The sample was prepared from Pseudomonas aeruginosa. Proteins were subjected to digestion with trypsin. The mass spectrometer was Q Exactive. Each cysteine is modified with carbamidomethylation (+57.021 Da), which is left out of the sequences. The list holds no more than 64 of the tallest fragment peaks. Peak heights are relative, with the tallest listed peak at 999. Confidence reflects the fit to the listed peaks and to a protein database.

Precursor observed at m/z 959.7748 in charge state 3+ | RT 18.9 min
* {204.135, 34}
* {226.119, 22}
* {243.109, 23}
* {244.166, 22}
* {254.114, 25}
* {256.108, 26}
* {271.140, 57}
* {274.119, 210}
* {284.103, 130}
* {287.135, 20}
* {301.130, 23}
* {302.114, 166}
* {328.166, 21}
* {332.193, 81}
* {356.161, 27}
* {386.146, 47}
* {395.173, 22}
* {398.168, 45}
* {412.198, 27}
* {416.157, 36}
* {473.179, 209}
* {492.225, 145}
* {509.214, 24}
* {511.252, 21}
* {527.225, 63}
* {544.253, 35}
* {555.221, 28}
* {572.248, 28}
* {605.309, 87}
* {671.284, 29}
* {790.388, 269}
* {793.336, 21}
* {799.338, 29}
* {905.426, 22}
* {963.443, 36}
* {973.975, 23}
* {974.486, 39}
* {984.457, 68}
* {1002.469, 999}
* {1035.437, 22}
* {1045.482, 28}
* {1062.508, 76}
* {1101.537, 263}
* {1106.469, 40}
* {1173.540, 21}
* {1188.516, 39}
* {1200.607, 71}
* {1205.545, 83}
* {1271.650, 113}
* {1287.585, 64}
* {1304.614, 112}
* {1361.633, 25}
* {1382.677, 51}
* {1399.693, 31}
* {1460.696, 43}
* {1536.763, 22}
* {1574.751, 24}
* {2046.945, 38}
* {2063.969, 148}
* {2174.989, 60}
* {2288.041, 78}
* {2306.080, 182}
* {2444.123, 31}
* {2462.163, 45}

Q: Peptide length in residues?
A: 28 residues in total.

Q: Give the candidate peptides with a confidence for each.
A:
- DWNGVNQGNANGNHQAVVPDGQLCGAGK	very strong

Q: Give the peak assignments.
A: {"204.135": "y(2)", "243.109": "internal-NQ", "271.140": "internal-NGV", "274.119": "a(2)", "284.103": "b(2)-H2O", "301.130": "internal-WN", "302.114": "b(2)", "332.193": "y(4)", "398.168": "internal-PDGQ", "416.157": "b(3)", "473.179": "b(4)", "492.225": "y(5)", "511.252": "internal-PDGQL", "544.253": "a(5)", "555.221": "b(5)-NH3", "572.248": "b(5)", "605.309": "y(6)", "671.284": "internal-PDGQLC", "790.388": "y(8)", "984.457": "y(10)-H2O", "1002.469": "y(10)", "1101.537": "y(11)", "1200.607": "y(12)", "1271.650": "y(13)", "1382.677": "y(14)-NH3", "1399.693": "y(14)", "1536.763": "y(15)", "2046.945": "y(21)-NH3", "2063.969": "y(21)", "2174.989": "y(22)-NH3", "2306.080": "y(23)", "2462.163": "y(25)"}

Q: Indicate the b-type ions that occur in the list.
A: b2, b3, b4 and b5.